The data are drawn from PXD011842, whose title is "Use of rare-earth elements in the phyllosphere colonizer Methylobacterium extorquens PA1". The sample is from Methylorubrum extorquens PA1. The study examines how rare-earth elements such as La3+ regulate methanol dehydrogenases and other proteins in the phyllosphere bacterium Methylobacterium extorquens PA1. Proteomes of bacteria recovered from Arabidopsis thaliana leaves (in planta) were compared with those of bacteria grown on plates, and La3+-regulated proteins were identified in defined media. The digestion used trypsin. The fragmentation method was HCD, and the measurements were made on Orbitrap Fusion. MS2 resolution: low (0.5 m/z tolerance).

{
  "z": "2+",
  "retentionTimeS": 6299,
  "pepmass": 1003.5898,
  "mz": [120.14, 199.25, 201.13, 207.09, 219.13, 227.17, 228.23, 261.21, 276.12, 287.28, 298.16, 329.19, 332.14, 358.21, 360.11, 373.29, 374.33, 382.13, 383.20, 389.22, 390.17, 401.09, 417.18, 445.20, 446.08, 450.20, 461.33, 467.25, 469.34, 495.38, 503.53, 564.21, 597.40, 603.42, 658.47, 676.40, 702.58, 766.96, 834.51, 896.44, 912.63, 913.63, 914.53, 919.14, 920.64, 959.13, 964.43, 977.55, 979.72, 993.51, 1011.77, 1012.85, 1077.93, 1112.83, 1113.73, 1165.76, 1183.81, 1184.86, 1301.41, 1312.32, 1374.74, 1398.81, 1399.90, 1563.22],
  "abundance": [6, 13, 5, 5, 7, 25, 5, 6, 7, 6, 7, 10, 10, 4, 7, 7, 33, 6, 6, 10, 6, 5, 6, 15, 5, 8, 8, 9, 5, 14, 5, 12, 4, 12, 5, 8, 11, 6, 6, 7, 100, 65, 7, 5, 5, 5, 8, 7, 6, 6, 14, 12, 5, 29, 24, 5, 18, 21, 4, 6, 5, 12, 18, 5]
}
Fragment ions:
  276.12 y2
  389.22 y3
  603.42 y5
  702.58 y6
  912.63 y8
  1011.77 y9
  1112.83 y10
  1183.81 y11
  1398.81 y13
  227.17 b2
  374.33 b3
  445.20 b4
  1165.76 y11-H2O
  977.55 b9-H2O
  199.25 a2
  417.18 a4
  120.14 imm F
  446.08 b4 isotope
  913.63 y8 isotope
  1113.73 y10 isotope
Call: LLFAYSQATVPLVTIITR
Match probability: 99%
PTMs: none | Molecular formula: C95H156N22O25 | Explained intensity: 57% | Stretches of unproven order: S6-Q7, P11-L12, T14-I15, T17-R18